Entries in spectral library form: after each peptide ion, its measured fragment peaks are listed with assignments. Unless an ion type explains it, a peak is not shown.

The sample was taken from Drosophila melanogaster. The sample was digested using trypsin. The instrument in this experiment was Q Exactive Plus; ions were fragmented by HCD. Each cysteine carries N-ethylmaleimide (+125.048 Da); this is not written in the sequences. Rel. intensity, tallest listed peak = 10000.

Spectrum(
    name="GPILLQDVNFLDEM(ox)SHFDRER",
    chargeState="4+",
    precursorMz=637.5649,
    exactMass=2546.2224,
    peaks=[(175.119,3242,"y1"),(240.171,1940,"a3"),(268.166,4511,"b3"),(353.255,2437,"a4"),(357.177,1324,"LQD internal"),(381.250,3397,"b4"),(494.334,2532,"b5"),(579.768,1393,"y9-CH4SO++"),(611.768,3021,"y9++"),(669.281,10000,"y10++"),(693.824,3947,"y11-CH4SO++"),(725.823,8707,"y11++"),(737.420,3482,"b7"),(767.356,2279,"y12-CH4SO++"),(799.355,5298,"y12++"),(824.379,3041,"y13-CH4SO++"),(847.866,1661,"y13-NH3++"),(856.379,9109,"y13++"),(905.912,1954,"y14++"),(931.425,1617,"y15-CH4SO++"),(950.529,1597,"b9"),(954.918,1438,"y15-NH3++"),(963.427,3992,"y15++"),(1018.946,1525,"y16-NH3++"),(1027.455,2107,"y16++")]
)
Confidence: 99%

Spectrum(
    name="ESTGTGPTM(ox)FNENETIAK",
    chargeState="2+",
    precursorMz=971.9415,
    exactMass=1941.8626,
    peaks=[(147.113,3381,"y1"),(159.077,962,"TG internal"),(199.072,740,"b2-H2O"),(200.140,1071,"y2-H2O"),(218.150,10000,"y2"),(300.119,1174,"b3-H2O"),(331.234,3029,"y3"),(357.141,1113,"b4-H2O"),(432.282,4733,"y4"),(458.189,3166,"b5-H2O"),(476.198,1228,"b5"),(515.210,2716,"b6-H2O"),(533.221,1087,"b6"),(561.325,1594,"y5"),(675.368,2650,"y6"),(697.324,898,"y12-NH3++"),(702.342,1052,"y13-CH4SO++"),(705.833,7425,"y12++"),(713.310,1218,"b8-H2O"),(725.337,1752,"y13-H2O++"),(734.343,9715,"y13++"),(775.861,1041,"y14-H2O++"),(784.867,3903,"y14++"),(804.369,907,"y15-H2O++"),(804.410,1889,"y7"),(813.379,4301,"y15++"),(854.897,2939,"y16-H2O++"),(860.342,1077,"b9-H2O"),(863.902,4334,"y16++"),(918.453,6185,"y8"),(939.939,1451,"p-CH4SO++"),(962.935,2454,"p-H2O++"),(1065.522,8786,"y9"),(1148.565,958,"y10-CH4SO"),(1212.557,3969,"y10"),(1313.605,1008,"y11"),(1346.663,2034,"y12-CH4SO"),(1403.684,2151,"y13-CH4SO"),(1410.658,8193,"y12"),(1467.680,8742,"y13"),(1568.734,910,"y14"),(1625.752,915,"y15")]
)
Confidence: 99%

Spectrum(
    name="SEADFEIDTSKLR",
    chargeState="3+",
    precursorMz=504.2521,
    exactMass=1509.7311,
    peaks=[(120.081,5439,"imm. F"),(175.119,1271,"y1"),(187.071,769,"AD internal"),(189.087,10000,"a2"),(199.072,384,"b2-H2O"),(217.082,7690,"b2"),(235.108,1426,"DF-CO internal"),(249.123,711,"FE-CO internal"),(263.103,886,"DF internal"),(277.118,1749,"FE internal"),(288.119,609,"b3"),(288.203,660,"y2"),(302.693,414,"y5++"),(334.140,1227,"ADF internal"),(360.207,643,"y6++"),(392.145,873,"DFE internal"),(416.298,410,"y3"),(416.748,1406,"y7++"),(463.183,1591,"EADF internal"),(472.264,1164,"y8-H2O++"),(481.270,1653,"y8++"),(554.804,4409,"y9++"),(604.378,2042,"y5"),(612.317,2637,"y10++"),(638.830,667,"y11-H2O++"),(647.836,7324,"y11++"),(703.351,560,"y12-H2O++"),(719.405,5034,"y6"),(832.489,4060,"y7"),(961.532,1680,"y8"),(1108.599,419,"y9")]
)
Confidence: 99%

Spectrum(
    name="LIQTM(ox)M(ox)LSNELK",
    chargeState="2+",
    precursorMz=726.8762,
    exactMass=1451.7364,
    peaks=[(101.071,3057,"imm. Q"),(129.103,3111,"y1-H2O"),(130.086,1190,"y1-NH3"),(147.113,2949,"y1"),(199.181,10000,"a2"),(201.124,875,"LS internal"),(227.176,3517,"b2"),(230.113,812,"QT internal"),(242.150,1076,"IQ internal"),(260.197,2174,"y2"),(355.234,2203,"b3"),(503.282,1245,"y4"),(581.791,738,"y10-CH4SO++"),(590.315,3421,"y5"),(604.787,5279,"y10-H2O++"),(613.792,2181,"y10++"),(670.332,735,"y11++"),(694.880,987,"p-CH4SO++"),(703.400,1342,"y6"),(717.875,878,"p-H2O++"),(850.434,1732,"y7"),(933.472,718,"y8-CH4SO"),(997.471,1648,"y8"),(1034.521,2542,"y9-CH4SO"),(1098.515,3548,"y9"),(1162.579,1516,"y10-CH4SO"),(1209.552,1186,"y10-NH3"),(1226.577,2381,"y10")]
)
Confidence: 99%